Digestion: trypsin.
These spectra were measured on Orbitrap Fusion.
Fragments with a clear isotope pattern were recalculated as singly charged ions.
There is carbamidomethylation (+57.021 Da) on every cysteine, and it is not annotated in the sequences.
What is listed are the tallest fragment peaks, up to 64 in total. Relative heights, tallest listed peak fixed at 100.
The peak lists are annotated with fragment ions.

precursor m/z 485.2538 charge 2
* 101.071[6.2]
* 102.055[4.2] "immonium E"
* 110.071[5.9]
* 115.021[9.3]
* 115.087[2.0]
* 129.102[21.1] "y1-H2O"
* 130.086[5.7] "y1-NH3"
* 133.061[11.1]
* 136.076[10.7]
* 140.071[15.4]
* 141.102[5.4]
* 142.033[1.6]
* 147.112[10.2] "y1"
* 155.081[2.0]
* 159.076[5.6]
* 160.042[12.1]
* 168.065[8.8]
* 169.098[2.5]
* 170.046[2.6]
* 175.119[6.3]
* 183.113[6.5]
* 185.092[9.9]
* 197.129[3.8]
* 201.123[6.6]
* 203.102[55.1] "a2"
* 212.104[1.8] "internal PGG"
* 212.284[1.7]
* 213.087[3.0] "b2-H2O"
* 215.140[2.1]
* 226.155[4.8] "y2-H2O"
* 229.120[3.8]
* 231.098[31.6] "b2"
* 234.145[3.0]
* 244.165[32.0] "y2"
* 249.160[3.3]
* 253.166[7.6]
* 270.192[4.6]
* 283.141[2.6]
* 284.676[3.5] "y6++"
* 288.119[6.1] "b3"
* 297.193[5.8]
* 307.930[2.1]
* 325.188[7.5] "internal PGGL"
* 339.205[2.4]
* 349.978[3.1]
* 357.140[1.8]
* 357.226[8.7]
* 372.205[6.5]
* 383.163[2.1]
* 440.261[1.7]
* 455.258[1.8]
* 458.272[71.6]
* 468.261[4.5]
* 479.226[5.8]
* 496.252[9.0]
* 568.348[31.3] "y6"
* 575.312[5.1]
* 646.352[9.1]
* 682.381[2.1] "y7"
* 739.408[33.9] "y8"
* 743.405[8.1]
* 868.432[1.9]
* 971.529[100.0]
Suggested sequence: TEGNPGGLPK (confidence 99%)
PTMs: none | Mass error: +0.3 ppm | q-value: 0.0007 | Residues the ladder does not order: T1-E2, P5-L8